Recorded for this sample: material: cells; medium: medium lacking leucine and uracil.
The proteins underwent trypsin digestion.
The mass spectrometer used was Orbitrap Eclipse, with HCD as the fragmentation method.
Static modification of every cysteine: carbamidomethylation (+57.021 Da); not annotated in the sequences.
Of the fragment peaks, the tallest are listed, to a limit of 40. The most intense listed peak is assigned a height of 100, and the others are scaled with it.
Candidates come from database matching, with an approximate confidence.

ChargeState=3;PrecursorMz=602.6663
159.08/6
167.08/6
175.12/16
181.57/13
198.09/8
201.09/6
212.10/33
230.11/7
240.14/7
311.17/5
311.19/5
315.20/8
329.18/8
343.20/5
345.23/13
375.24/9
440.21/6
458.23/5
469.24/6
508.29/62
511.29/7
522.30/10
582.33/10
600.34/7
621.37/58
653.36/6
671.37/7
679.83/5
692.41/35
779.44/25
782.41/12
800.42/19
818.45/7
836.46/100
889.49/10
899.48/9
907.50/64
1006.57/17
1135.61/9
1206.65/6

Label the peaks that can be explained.
175.12 (y1 +R), 345.23 (y2 +K(+42.01)), 508.29 (y3 +Y), 621.37 (y4 +L), 311.19 (y4++), 692.41 (y5 +A), 779.44 (y6 +S), 836.46 (y7 +G), 907.50 (y8 +A), 1006.57 (y9 +V), 1135.61 (y10 +E), 1206.65 (y11 +A), 159.08 (b2 +AS), 230.11 (b3 +A), 343.20 (b4 +L), 600.34 (b7 +GSL), 671.37 (b8 +A), 800.42 (b9 +E), 899.48 (b10 +V), 818.45 (y7-H2O), 889.49 (y8-H2O), 212.10 (b3-H2O), 469.24 (b6-H2O), 582.33 (b7-H2O), 653.36 (b8-H2O), 782.41 (b9-H2O), 315.20 (a4), 201.09 (int AE), 329.18 (int SALG)

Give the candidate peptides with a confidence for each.
1) ASALGSLAEVAGSALYK(+42.01)R (99%)

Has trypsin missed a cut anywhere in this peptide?
None present.